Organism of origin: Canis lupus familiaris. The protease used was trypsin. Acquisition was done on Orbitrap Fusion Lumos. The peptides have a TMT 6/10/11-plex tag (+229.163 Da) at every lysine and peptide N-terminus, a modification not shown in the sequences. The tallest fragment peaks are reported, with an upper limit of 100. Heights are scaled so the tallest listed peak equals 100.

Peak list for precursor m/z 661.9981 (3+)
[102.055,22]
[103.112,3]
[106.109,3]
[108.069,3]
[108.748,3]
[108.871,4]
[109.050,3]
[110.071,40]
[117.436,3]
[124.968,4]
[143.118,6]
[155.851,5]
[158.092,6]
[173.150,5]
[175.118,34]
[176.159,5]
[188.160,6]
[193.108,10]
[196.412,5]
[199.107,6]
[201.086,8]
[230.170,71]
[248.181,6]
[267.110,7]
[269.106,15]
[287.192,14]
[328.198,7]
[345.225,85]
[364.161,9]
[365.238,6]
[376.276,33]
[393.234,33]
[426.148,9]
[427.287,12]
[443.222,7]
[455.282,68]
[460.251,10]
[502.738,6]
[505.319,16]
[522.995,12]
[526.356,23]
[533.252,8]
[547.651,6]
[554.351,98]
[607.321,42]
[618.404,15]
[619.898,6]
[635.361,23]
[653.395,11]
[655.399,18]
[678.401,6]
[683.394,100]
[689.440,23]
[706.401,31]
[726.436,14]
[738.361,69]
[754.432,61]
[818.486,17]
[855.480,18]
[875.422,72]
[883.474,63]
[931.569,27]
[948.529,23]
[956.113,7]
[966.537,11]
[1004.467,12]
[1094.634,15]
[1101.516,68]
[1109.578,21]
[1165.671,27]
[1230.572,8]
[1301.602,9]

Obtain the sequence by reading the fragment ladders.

Converting the precursor at m/z 661.9981 (3+) to neutral mass gives 1982.972 Da.

From the C-terminus, the y series, with water plus one proton (19.018) as its origin:
y1 175.118: +156.100 = R
y3 345.225: +170.107 = a gap consistent with A + V, or G + L/I
y4 460.251: +115.026 = D
y5 607.321: +147.070 = F
y6 738.361: +131.040 = M
y7 875.422: +137.061 = H
y8 1004.467: +129.045 = E
y9 1101.516: +97.049 = P
y11 1301.602: +200.086 = a gap consistent with A + E
End of the y ladder to MH+: 682.38 = residues left unassigned

Starting from a proton (1.007), the b series reads from the N-terminus:
b1 287.192: +286.185 = G with the terminal +229.16
b3 455.282: +168.090 = a gap consistent with A + P
b4 554.351: +99.069 = V
b5 683.394: +129.043 = E
b6 754.432: +71.038 = A
b7 883.474: +129.042 = E
b9 1109.578: +226.104 = a gap consistent with E + P

What the steps support is G<168.090>VEAEPEHMFD<170.107>R; they leave the rest open.

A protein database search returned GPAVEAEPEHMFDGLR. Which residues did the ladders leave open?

The gap of 168.090 is PA, calculated 168.090.
The gap of 170.107 is GL, calculated 170.106.
Calculated mass 1982.972 Da; observed 1982.972 Da.

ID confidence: near certain
Peaks accounted for:
  102.055 imm(E)
  110.071 imm(H)
  158.092 y1-NH3
  175.118 y1
  201.086 internal-EA
  230.170 tag ion
  267.110 internal-EH
  269.106 internal-HM
  287.192 b1
  328.198 y3-NH3
  345.225 y3
  364.161 internal-PEH
  427.287 a3
  443.222 y4-NH3
  455.282 b3
  460.251 y4
  502.738 y8^2+
  526.356 a4
  554.351 b4
  607.321 y5
  655.399 a5
  683.394 b5
  726.436 a6
  738.361 y6
  754.432 b6
  855.480 a7
  875.422 y7
  883.474 b7
  1004.467 y8
  1101.516 y9
  1109.578 b9
  1301.602 y11